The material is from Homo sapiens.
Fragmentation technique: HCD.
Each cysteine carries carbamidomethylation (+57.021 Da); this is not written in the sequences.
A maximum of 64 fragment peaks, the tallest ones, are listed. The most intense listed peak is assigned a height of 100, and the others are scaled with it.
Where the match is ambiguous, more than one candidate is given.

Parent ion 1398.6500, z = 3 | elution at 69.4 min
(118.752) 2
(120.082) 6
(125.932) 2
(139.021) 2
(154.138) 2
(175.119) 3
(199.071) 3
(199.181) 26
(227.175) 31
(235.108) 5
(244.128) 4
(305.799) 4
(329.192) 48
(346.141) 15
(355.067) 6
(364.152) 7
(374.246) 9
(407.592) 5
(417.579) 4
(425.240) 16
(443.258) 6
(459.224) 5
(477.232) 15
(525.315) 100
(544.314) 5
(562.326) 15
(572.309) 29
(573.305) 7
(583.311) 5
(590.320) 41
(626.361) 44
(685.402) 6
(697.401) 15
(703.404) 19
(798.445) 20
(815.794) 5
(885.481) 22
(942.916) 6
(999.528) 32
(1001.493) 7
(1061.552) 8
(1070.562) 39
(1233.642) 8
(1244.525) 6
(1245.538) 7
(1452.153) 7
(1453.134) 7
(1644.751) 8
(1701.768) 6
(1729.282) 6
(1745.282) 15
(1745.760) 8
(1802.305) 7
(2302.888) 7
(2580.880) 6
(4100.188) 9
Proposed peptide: KLIFSEISDGVEVSDVLSVCSDN(+0.98)SYDTYANSTATPVGPR (confidence 55%); KLIFSEISDGVEVSDVLSVCSDNSYDTYANSTATPVGPR as its M+1 isotope (confidence 30%)
The extra dalton could be deamidation or an isotope peak.
Protein match: Glycerophosphodiester phosphodiesterase domain-containing protein 5 (GDPD5, Q8WTR4); Species: Homo sapiens; Observed mass: 4192.928 Da
Fragment matches (top candidate): 120.082 (immonium F), 175.119 (y1), 199.181 (int. LI-CO), 227.175 (int. LI), 235.108 (int. FS), 329.192 (y3), 346.141 (int. FSE-H2O), 364.152 (int. FSE), 374.246 (int. LIF), 477.232 (int. IFSE), 525.315 (y5), 626.361 (y6), 697.401 (y7), 798.445 (y8), 885.481 (y9), 999.528 (y10), 1070.562 (y11)